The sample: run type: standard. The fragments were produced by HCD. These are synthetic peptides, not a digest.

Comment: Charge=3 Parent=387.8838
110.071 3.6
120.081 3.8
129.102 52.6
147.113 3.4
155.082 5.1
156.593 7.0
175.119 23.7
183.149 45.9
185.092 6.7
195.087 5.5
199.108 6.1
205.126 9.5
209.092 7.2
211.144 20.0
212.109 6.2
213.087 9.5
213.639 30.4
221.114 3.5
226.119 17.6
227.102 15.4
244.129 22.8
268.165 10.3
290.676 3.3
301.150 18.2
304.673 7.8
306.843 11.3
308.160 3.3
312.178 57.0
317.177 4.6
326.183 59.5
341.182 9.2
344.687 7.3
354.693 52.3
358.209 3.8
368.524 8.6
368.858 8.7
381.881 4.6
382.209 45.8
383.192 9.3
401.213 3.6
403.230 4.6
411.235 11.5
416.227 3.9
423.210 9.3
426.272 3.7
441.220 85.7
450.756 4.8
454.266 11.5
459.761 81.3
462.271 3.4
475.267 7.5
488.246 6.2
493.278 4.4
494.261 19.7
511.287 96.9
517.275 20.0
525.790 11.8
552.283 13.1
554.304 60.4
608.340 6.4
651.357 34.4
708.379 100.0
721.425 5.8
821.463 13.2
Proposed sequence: KDPIGPLEHR 99%
Chemical formula: C51H84N16O15
Calculated mass: 1160.6302 Da
Mass error: -0.5 ppm
Measured neutral mass: 1160.630 Da
Peak identities: 175.119 y1 | 312.178 y2 | 156.593 y2(2+) | 441.220 y3 | 221.114 y3(2+) | 554.304 y4 | 651.357 y5 | 326.183 y5(2+) | 708.379 y6 | 354.693 y6(2+) | 821.463 y7 | 411.235 y7(2+) | 459.761 y8(2+) | 306.843 y8(3+) | 517.275 y9(2+) | 244.129 b2 | 341.182 b3 | 454.266 b4 | 511.287 b5 | 608.340 b6 | 304.673 b6(2+) | 721.425 b7 | 494.261 b9(2+) | 423.210 y3-H2O | 212.109 y3-H2O(2+) | 317.177 y5-H2O(2+) | 450.756 y8-H2O(2+) | 226.119 b2-H2O | 227.102 b2-NH3 | 493.278 b5-H2O | 426.272 a4 | 381.881 precursor-H2O(3+) | 382.209 precursor-NH3(3+) | 155.082 internal GP | 183.149 internal PI-CO | 185.092 internal DP-CO | 211.144 internal PI | 213.087 internal DP | 268.165 internal PIG | 383.192 internal DPIG | 110.071 imm. H